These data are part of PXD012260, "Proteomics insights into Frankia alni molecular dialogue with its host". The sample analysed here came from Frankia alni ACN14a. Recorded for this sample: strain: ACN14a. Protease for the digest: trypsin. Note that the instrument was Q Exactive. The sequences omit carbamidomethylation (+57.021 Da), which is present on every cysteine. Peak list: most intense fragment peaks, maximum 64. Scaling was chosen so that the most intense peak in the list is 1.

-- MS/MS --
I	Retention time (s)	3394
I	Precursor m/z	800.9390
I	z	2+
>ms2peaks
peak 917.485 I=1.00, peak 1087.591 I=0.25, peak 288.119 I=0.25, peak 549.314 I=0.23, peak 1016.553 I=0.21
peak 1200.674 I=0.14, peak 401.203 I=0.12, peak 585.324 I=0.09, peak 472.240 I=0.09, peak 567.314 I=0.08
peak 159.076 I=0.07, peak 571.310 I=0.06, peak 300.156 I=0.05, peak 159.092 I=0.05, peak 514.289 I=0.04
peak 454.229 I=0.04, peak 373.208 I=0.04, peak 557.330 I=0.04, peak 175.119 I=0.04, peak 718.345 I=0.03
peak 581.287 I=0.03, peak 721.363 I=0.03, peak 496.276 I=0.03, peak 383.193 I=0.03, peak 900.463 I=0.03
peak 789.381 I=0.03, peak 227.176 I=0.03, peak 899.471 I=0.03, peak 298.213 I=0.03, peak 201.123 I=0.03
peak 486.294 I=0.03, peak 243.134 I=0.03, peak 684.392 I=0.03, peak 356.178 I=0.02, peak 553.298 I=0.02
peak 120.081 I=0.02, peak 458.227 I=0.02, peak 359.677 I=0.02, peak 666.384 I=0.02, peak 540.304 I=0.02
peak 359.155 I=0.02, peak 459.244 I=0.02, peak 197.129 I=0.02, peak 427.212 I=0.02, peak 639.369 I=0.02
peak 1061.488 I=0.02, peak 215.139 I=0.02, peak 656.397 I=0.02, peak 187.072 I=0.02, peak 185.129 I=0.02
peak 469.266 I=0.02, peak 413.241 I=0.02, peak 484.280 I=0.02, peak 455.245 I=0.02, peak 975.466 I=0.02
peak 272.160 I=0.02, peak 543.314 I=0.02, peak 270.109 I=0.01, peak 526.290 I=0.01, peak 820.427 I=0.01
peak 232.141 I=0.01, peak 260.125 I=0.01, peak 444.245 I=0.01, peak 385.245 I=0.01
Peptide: TGEILAVPVGDGFLGR
P(correct): 99%
PTMs: none
Formula: C72H117N19O22
Intensity explained: 82%
Bond coverage: 11 of 15
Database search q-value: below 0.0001
Species: Frankia alni
Observed mass: 1599.863 Da
Assignments: 175.119 y1 | 232.141 y2 | 549.314 y5 | 721.363 y7 | 820.427 y8 | 917.485 y9 | 459.244 y9 2+ | 1016.553 y10 | 1087.591 y11 | 1200.674 y12 | 159.076 b2 | 288.119 b3 | 401.203 b4 | 514.289 b5 | 585.324 b6 | 684.392 b7 | 899.471 y9-H2O | 900.463 y9-NH3 | 270.109 b3-H2O | 383.193 b4-H2O | 496.276 b5-H2O | 567.314 b6-H2O | 666.384 b7-H2O | 260.125 a3 | 373.208 a4 | 486.294 a5 | 557.330 a6 | 656.397 a7 | 185.129 internal LA | 187.072 internal GE | 197.129 internal VP | 215.139 internal EI-CO | 227.176 internal IL | 243.134 internal EI | 298.213 internal ILA | 300.156 internal GEI | 413.241 internal GEIL | 120.081 F immonium